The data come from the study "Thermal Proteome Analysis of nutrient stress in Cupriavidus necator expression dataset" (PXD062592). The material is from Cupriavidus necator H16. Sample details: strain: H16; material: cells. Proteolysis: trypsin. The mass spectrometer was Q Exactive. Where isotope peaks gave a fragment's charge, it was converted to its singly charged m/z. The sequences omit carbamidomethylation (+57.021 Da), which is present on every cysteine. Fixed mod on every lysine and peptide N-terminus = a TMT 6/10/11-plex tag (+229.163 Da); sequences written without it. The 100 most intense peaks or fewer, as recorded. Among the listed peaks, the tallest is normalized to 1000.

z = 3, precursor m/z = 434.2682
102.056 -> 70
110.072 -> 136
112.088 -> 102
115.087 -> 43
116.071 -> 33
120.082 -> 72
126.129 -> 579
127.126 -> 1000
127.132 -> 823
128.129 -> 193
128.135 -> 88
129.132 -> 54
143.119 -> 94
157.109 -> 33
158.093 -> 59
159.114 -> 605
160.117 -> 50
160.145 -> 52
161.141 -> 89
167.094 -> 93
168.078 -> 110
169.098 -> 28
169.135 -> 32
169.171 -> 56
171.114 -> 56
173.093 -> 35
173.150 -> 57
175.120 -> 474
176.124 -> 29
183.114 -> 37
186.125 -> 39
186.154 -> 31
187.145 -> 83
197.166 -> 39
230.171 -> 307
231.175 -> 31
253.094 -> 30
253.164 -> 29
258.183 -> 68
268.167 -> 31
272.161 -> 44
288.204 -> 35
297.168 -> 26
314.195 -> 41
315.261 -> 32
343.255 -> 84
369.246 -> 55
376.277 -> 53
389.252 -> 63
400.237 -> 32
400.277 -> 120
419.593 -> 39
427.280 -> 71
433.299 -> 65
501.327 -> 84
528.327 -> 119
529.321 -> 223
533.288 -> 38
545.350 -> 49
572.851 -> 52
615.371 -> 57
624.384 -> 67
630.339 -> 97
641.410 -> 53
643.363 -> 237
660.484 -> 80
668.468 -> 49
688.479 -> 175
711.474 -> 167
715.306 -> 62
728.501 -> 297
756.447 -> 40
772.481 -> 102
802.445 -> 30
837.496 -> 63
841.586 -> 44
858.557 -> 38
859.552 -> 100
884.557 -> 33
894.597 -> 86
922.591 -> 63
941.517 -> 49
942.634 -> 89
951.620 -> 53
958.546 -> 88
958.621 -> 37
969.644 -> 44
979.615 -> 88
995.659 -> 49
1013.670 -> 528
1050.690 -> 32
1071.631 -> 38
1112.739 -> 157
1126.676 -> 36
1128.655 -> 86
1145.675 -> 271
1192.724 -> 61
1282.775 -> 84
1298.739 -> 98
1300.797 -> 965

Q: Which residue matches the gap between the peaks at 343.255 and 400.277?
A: A residue mass of 57.021, that of glycine (G), matches the observed gap of 57.022.

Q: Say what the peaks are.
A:
175.120 → y1 +R
545.350 → y4 +TIR
772.481 → y6 +NL
958.546 → y8 +GE
343.255 → b1 +I
400.277 → b2 +G
529.321 → b3 +E
643.363 → b4 +N
756.447 → b5 +L
1126.676 → b8 +TIR
157.109 → y1-H2O
158.093 → y1-NH3
314.195 → y2-NH3
427.280 → y3-NH3
528.327 → y4-NH3
641.410 → y5-NH3
941.517 → y8-NH3
315.261 → a1
501.327 → a3
615.371 → a4
1300.797 → precursor
102.056 → E immonium
112.088 → R-NH3 immonium
230.171 → intact tag
126.129 → reporter
127.126 → reporter
127.132 → reporter
128.129 → reporter
128.135 → reporter
129.132 → reporter
176.124 → y1 isotope
231.175 → intact tag isotope

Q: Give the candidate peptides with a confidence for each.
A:
- IGENLTIRR (confidence 99%)

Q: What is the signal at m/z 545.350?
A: The ion at m/z 545.350 is y4, corresponding to the last 4 residues (TIRR), charge 1+.

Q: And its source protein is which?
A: Elongation factor Ts (tsf, Q0KA17), residues 132 to 140.

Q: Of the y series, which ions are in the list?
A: y1, y4, y6 and y8.

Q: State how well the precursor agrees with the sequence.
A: Calculated m/z 434.2681 implies an error of +0.2 ppm.